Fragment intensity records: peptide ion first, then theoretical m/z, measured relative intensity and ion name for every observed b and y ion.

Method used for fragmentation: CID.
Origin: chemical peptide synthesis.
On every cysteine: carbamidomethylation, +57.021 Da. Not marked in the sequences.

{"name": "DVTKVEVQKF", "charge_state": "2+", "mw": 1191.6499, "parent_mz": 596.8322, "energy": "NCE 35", "peaks": [[215.103, 80, "b2"], [294.181, 450, "y2"], [316.150, 120, "b3"], [422.240, 140, "y3"], [439.261, 170, "y7^2"], [444.245, 110, "b4"], [450.245, 20, "b8^2"], [489.785, 1000, "y8^2"], [514.293, 80, "b9^2"], [521.308, 330, "y4"], [539.319, 530, "y9^2"], [543.314, 330, "b5"], [650.351, 490, "y5"], [672.356, 440, "b6"], [749.419, 790, "y6"], [771.425, 480, "b7"], [877.514, 260, "y7"], [899.483, 850, "b8"], [978.562, 360, "y8"], [1027.578, 170, "b9"]]}

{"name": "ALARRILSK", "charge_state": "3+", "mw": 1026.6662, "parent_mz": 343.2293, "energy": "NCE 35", "peaks": [[147.113, 50, "y1"], [185.128, 33, "b2"], [234.145, 17, "y2"], [397.772, 250, "b7^2"], [412.267, 17, "b4"], [422.280, 167, "y7^2"], [441.288, 1000, "b8^2"], [460.313, 50, "y4"], [478.822, 50, "y8^2"]]}

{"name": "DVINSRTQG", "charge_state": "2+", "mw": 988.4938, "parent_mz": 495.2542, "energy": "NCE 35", "peaks": [[204.098, 40, "y2"], [215.103, 510, "b2"], [305.146, 120, "y3"], [328.187, 310, "b3"], [388.206, 1000, "y7^2"], [393.709, 40, "b7^2"], [437.741, 20, "y8^2"], [442.230, 120, "b4"], [457.738, 750, "b8^2"], [461.247, 110, "y4"], [529.262, 60, "b5"], [548.279, 300, "y5"], [662.322, 890, "y6"], [685.363, 190, "b6"], [775.406, 560, "y7"], [786.410, 120, "b7"]]}

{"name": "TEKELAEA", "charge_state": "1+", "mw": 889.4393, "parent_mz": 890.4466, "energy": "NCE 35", "peaks": [[359.193, 40, "b3"], [488.235, 190, "b4"], [532.261, 50, "y5"], [601.319, 260, "b5"], [660.356, 190, "y6"], [672.356, 810, "b6"], [801.399, 1000, "b7"]]}

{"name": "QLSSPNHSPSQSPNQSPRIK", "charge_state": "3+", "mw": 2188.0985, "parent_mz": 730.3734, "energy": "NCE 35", "peaks": [[242.150, 27, "b2"], [329.182, 27, "b3"], [382.688, 13, "b7^2"], [416.214, 27, "b4"], [421.746, 13, "y7^2"], [470.272, 387, "y8^2"], [513.267, 293, "b5"], [577.817, 27, "y10^2"], [582.276, 40, "b11^2"], [600.383, 227, "y5"], [621.333, 80, "y11^2"], [625.792, 13, "b12^2"], [627.310, 27, "b6"], [669.860, 387, "y12^2"], [713.376, 1000, "y13^2"], [764.369, 27, "b7"], [781.905, 107, "y14^2"], [795.369, 13, "b15^2"], [838.885, 53, "b16^2"], [842.484, 53, "y7"], [887.411, 493, "b17^2"], [930.969, 173, "y17^2"], [939.537, 413, "y8"], [965.462, 120, "b18^2"], [974.485, 973, "y18^2"], [1022.004, 67, "b19^2"], [1026.569, 147, "y9"], [1031.027, 27, "y19^2"], [1154.628, 13, "y10"], [1163.544, 13, "b11"], [1250.576, 27, "b12"], [1338.712, 40, "y12"]]}

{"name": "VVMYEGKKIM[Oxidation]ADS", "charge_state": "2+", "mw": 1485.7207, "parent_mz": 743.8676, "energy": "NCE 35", "peaks": [[330.185, 73, "b3"], [404.715, 49, "y7^2"], [439.149, 49, "y4"], [493.248, 24, "b4"], [497.747, 24, "y9^2"], [552.233, 49, "y5"], [579.279, 171, "y10^2"], [598.314, 73, "b10^2"], [622.291, 73, "b5"], [633.833, 98, "b11^2"], [644.799, 683, "y11^2"], [679.312, 49, "b6"], [680.328, 146, "y6"], [691.346, 1000, "b12^2"], [694.333, 146, "y12^2"], [807.407, 24, "b7"], [808.423, 49, "y7"], [865.445, 244, "y8"], [935.502, 73, "b8"], [994.487, 171, "y9"], [1048.586, 195, "b9"], [1157.551, 122, "y10"], [1288.591, 122, "y11"]]}

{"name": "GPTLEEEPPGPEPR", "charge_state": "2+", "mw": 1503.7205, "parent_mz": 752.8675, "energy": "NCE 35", "peaks": [[256.129, 62, "b3"], [272.172, 402, "y2"], [369.213, 62, "b4"], [375.201, 31, "y7^2"], [401.214, 31, "y3"], [498.256, 320, "b5"], [555.289, 773, "y5"], [568.765, 21, "y10^2"], [625.307, 103, "y11^2"], [627.298, 206, "b6"], [652.341, 505, "y6"], [675.830, 72, "y12^2"], [724.357, 155, "y13^2"], [749.394, 62, "y7"], [853.394, 227, "b8"], [878.437, 546, "y8"], [950.447, 62, "b9"], [1007.468, 1000, "b10"], [1104.521, 21, "b11"], [1136.522, 629, "y10"], [1233.563, 392, "b12"], [1249.606, 175, "y11"], [1330.616, 31, "b13"], [1350.654, 52, "y12"]]}

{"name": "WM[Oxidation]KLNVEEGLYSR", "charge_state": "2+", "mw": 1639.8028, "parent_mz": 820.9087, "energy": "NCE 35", "peaks": [[262.151, 40, "y2"], [334.122, 150, "b2"], [425.214, 160, "y3"], [427.206, 30, "y7^2"], [462.217, 90, "b3"], [538.298, 50, "y4"], [575.301, 210, "b4"], [590.304, 30, "y10^2"], [595.320, 380, "y5"], [608.805, 70, "b10^2"], [654.351, 1000, "y11^2"], [689.344, 150, "b5"], [690.337, 20, "b11^2"], [724.362, 450, "y6"], [727.869, 120, "y12^2"], [733.853, 50, "b12^2"], [853.405, 690, "y7"], [917.455, 100, "b7"], [952.473, 340, "y8"], [1046.498, 140, "b8"], [1066.516, 900, "y9"], [1103.519, 20, "b9"], [1179.600, 750, "y10"], [1216.603, 100, "b10"], [1307.695, 500, "y11"], [1379.666, 40, "b11"], [1466.698, 40, "b12"]]}

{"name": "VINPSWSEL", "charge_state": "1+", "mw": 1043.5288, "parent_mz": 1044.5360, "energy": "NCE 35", "peaks": [[511.287, 40, "b5"], [534.256, 30, "y4"], [621.288, 10, "y5"], [697.367, 280, "b6"], [718.341, 1000, "y6"], [784.399, 120, "b7"], [832.384, 430, "y7"], [913.441, 390, "b8"]]}

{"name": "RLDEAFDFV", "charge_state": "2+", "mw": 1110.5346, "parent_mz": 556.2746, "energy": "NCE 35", "peaks": [[265.155, 130, "y2"], [366.687, 10, "b6^2"], [380.182, 70, "y3"], [385.219, 20, "b3"], [424.201, 70, "b7^2"], [497.735, 1000, "b8^2"], [514.262, 20, "b4"], [527.250, 90, "y4"], [585.299, 100, "b5"], [732.367, 190, "b6"], [847.394, 450, "b7"], [994.463, 230, "b8"]]}

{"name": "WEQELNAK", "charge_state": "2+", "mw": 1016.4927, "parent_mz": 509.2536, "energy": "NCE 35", "peaks": [[218.150, 62, "y2"], [287.663, 94, "y5^2"], [316.129, 375, "b2"], [332.193, 156, "y3"], [444.188, 94, "b3"], [445.277, 188, "y4"], [573.230, 62, "b4"], [574.320, 250, "y5"], [686.314, 62, "b5"], [702.378, 1000, "y6"], [831.421, 125, "y7"], [871.394, 62, "b7"]]}

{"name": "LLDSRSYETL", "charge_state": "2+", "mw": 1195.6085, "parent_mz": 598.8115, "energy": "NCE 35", "peaks": [[227.175, 80, "b2"], [233.150, 250, "y2"], [293.171, 10, "b5^2"], [342.202, 70, "b3"], [362.192, 30, "y3"], [482.740, 50, "b8^2"], [485.727, 40, "y8^2"], [525.255, 30, "y4"], [533.264, 1000, "b9^2"], [542.269, 60, "y9^2"], [585.336, 70, "b5"], [612.288, 10, "y5"], [672.367, 70, "b6"], [768.389, 10, "y6"], [835.431, 190, "b7"], [855.421, 60, "y7"], [964.473, 610, "b8"], [970.448, 450, "y8"], [1065.521, 140, "b9"], [1083.532, 30, "y9"]]}

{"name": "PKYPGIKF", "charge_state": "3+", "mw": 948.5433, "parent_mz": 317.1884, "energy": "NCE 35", "peaks": [[147.594, 40, "y2^2"], [166.086, 560, "y1"], [195.113, 40, "b3^2"], [204.136, 30, "y3^2"], [226.155, 340, "b2"], [232.647, 20, "y4^2"], [243.639, 120, "b4^2"], [272.150, 160, "b5^2"], [281.173, 610, "y5^2"], [294.181, 390, "y2"], [328.692, 40, "b6^2"], [362.705, 200, "y6^2"], [389.218, 470, "b3"], [392.739, 590, "b7^2"], [407.265, 360, "y3"], [426.753, 1000, "y7^2"], [464.287, 600, "y4"], [486.271, 30, "b4"], [543.293, 40, "b5"], [561.340, 190, "y5"], [656.377, 70, "b6"]]}

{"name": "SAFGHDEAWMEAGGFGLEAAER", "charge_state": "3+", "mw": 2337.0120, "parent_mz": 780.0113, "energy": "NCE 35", "peaks": [[304.162, 150, "y2"], [373.196, 10, "y7^2"], [375.199, 190, "y3"], [446.236, 320, "y4"], [475.241, 40, "y9^2"], [500.225, 10, "b5"], [501.209, 20, "b9^2"], [503.751, 70, "y10^2"], [539.270, 110, "y11^2"], [566.729, 80, "b10^2"], [575.278, 480, "y5"], [603.791, 120, "y12^2"], [615.252, 40, "b6"], [631.251, 350, "b11^2"], [666.769, 570, "b12^2"], [669.311, 80, "y13^2"], [688.362, 340, "y6"], [695.280, 520, "b13^2"], [723.791, 290, "b14^2"], [744.295, 90, "b7"], [745.384, 1000, "y7"], [762.351, 330, "y14^2"], [797.870, 540, "y15^2"], [815.332, 60, "b8"], [825.836, 490, "b16^2"], [862.391, 10, "y16^2"], [882.378, 690, "b17^2"], [892.452, 270, "y8"], [919.904, 30, "y17^2"], [946.899, 900, "b18^2"], [949.474, 370, "y9"], [982.418, 590, "b19^2"], [988.434, 30, "y18^2"], [1001.411, 150, "b9"], [1006.495, 510, "y10"], [1016.945, 20, "y19^2"], [1017.936, 790, "b20^2"], [1077.532, 170, "y11"], [1082.458, 340, "b21^2"], [1090.479, 10, "y20^2"], [1132.452, 80, "b10"], [1206.575, 170, "y12"], [1261.494, 90, "b11"], [1332.531, 70, "b12"], [1389.553, 40, "b13"], [1446.574, 20, "b14"]]}